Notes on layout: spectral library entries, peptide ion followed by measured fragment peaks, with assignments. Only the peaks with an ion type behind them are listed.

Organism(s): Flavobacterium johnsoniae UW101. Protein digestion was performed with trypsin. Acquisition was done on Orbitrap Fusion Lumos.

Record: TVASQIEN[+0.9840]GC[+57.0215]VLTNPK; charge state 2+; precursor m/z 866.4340
1132.531	100 y10
173.128	78 a2
201.123	77 b2
1245.616	71 y11
244.165	53 y2
888.461	43 y8
358.209	39 y3
459.257	37 y4
1003.488	35 y9
216.098	32 internal SQ
572.340	31 y5
287.134	26 internal ASQ
272.161	25 b3
671.410	19 y6
341.184	18 b4-H2O
147.113	15 y1
487.252	15 b5
831.434	14 y7
1531.733	14 y14
469.240	10 b5-H2O
269.125	10 internal ASQ-H2O
Chance of being right: 0.99